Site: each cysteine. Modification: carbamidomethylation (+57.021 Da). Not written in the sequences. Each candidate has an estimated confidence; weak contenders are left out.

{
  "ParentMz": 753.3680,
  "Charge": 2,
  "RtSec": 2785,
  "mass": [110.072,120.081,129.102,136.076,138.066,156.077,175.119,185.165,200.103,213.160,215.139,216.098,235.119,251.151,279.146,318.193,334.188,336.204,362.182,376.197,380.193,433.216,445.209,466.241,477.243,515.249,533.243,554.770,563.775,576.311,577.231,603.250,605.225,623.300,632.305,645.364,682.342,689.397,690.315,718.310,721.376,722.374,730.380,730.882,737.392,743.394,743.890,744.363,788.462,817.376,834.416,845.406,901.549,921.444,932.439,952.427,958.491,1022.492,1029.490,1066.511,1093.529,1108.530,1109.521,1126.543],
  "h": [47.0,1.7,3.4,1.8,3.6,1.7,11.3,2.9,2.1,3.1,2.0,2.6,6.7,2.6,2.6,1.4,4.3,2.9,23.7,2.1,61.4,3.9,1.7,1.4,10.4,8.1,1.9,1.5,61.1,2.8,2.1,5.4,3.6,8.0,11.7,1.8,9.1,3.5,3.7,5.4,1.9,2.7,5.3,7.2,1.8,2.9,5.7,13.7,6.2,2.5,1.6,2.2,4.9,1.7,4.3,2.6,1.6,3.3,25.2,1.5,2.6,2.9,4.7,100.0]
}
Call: ELHPPSYPWSHR
Match confidence: confident, 99%
Chemical formula: C70H96N20O18
Calculated mass: 1504.7211 Da
Explained intensity: 77%
Organism: Homo sapiens
Order taken from the database: E1-L2, W9-H11
Assigned peaks:
175.119  y1
682.342  y5
845.406  y6
932.439  y7
1029.490  y8
515.249  y8^2
1126.543  y9
563.775  y9^2
632.305  y10^2
380.193  b3
477.243  b4
921.444  b8
1108.530  y9-18
1109.521  y9-17
554.770  y9-18^2
623.300  y10-18^2
362.182  b3-18
215.139  a2
744.363  precursor-18^2
235.119  int HP
251.151  int LH
445.209  int PPSY
110.072  immonium H
136.076  immonium Y

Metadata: The sample originates from Homo sapiens. Recorded for this sample: material: kidney tissue; method: LC-MS/MS, Q Exactive HF. Fragmentation was done with HCD.